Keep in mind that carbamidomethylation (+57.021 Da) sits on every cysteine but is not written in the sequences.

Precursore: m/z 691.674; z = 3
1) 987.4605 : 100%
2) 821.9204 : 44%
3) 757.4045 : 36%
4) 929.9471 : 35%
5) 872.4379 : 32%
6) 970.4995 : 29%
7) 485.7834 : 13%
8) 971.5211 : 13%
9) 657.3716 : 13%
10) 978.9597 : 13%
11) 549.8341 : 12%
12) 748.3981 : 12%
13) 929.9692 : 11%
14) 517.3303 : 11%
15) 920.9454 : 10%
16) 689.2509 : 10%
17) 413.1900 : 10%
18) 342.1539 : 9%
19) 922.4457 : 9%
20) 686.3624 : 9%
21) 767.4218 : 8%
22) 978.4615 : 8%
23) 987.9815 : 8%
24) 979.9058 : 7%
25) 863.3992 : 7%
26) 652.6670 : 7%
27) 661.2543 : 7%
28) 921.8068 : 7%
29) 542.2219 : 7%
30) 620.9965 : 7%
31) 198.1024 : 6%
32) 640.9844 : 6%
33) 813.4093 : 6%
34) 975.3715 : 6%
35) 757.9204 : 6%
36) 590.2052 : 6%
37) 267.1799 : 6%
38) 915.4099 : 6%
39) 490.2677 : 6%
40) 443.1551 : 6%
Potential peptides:
#1 VDDTEEASQKPEDILAQGK (probable, 90%)
Modifications: none
Molecular formula: C86H141N23O36
Calculated mass: 2071.9910 Da
Intensity explained: 60%
Protein: Cilia- and flagella-associated protein 251 (Cfap251, E9Q743)
Protein positions: 335-353
Taxon: Mus musculus
Residues the ladder does not order: A7-Q9, P11-K19
Peak assignments: 987.4605 is y18^2+, 821.9204 is y15^2+, 757.4045 is y14^2+, 929.9471 is y17^2+, 872.4379 is y16^2+, 970.4995 is y9, 978.9597 is y18-NH3^2+, 748.3981 is y14-H2O^2+, 920.9454 is y17-H2O^2+, 689.2509 is b6, 978.4615 is y18-H2O^2+, 813.4093 is y15-NH3^2+, 975.3715 is b9

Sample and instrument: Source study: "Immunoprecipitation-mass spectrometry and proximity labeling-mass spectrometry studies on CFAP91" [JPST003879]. Source organism: Mus musculus. Conditions of this sample: method: nanoLC-MS/MS, timsTOF Pro. Protease: trypsin.